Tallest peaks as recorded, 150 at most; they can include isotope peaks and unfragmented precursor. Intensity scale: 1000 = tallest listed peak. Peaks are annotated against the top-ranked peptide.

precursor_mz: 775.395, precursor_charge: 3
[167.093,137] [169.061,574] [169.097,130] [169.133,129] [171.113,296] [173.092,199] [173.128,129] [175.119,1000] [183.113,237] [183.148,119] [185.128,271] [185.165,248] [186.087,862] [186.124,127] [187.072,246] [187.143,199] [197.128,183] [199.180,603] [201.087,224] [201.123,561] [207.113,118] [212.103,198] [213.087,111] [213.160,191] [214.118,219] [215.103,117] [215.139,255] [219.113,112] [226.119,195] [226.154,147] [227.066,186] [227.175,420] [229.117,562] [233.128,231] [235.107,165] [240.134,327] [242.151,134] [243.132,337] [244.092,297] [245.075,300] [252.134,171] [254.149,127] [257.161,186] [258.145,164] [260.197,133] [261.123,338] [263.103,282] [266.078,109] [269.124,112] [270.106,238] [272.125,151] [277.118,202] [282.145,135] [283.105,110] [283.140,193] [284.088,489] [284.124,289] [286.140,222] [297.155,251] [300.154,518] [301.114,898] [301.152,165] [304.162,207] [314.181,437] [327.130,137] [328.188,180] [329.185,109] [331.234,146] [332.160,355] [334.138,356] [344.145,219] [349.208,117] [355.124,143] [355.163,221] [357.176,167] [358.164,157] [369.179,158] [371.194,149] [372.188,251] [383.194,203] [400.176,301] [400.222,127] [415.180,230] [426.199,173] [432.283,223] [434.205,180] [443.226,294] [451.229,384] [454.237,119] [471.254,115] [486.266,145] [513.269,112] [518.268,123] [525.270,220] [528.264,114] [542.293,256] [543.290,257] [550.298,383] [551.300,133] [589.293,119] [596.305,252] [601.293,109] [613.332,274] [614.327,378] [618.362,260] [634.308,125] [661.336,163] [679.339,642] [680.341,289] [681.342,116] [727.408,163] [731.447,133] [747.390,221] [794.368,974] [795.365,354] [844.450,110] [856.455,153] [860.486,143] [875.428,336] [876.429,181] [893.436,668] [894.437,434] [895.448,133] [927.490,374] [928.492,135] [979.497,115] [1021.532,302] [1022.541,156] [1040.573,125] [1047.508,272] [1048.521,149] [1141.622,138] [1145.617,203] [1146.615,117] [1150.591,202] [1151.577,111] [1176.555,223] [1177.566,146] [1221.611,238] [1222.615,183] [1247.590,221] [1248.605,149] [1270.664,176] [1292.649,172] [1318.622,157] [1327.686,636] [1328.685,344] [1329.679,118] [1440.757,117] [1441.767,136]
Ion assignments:
b2-NH3+ 169.061
b2+ 186.087
int. GGV 214.118
int. AIG 242.151
int. DAG 244.092
b3-H2O+ 283.105
b3-NH3+ 284.088
int. LDA 300.154
b3+ 301.114
int. VLD 328.188
y3+ 349.208
b4-NH3+ 355.124
int. DAIG 357.176
int. AIGE 371.194
y4+ 543.290
y5+ 614.327
y6+ 727.408
y7+ 856.455
y8+ 927.490
y8+ 13C 928.492
y9+ 1040.573
y10+ 1141.622
y11+ 1270.664
y12+ 1327.686
y12+ 13C 1328.685
y12+ 13C2 1329.679
y13+ 1440.757
y13+ 13C 1441.767
Candidate sequences:
1) GQDAGGVLDAIGETIAEIAH[Carbamidomethyl]TTK 30%
2) GQDAGGVLDAIGETIAEIAHTTK[Carbamidomethyl] 5%
The fragments leave the site open.
Neutral mass: 2323.163 Da

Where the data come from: Digestion was done with trypsin. Note that fragmentation was by HCD.